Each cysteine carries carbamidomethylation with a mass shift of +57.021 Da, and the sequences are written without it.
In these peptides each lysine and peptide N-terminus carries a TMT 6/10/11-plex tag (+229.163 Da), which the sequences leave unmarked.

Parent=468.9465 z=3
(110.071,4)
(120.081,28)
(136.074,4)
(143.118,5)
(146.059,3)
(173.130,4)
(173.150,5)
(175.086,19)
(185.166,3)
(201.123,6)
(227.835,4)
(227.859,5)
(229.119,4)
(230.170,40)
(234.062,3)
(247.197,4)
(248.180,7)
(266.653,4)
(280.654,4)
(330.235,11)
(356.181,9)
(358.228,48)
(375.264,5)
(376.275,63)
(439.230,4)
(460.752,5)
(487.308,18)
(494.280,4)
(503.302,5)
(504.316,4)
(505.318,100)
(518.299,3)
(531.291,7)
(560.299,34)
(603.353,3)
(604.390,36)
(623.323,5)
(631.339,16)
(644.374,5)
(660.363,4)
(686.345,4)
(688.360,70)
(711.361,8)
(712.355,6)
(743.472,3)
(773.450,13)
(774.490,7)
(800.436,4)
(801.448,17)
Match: QW[Oxidation]AGLVEK (very likely)
Modifications: oxidation on W2; Explained intensity: 72%; Backbone bonds with an ion: 7 of 7; From protein: Apolipoprotein E (APOE, P02649)
What each peak is: 505.318 [y(2)] | 688.360 [b(4)] | 376.275 [y(1)] | 358.228 [b(1)] | 230.170 [cleaved tag] | 604.390 [y(3)] | 560.299 [b(2)] | 487.308 [y(2)-H2O] | 801.448 [b(5)] | 631.339 [b(3)] | 773.450 [a(5)] | 330.235 [a(1)] | 774.490 [y(5)] | 201.123 [int. VE-CO] | 660.363 [a(4)] | 229.119 [int. VE]

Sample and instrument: The sample was obtained from Homo sapiens. Sample conditions: material: vitreous humor. Digestion enzyme: trypsin. Instrument and fragmentation method: Orbitrap Exploris 480, HCD.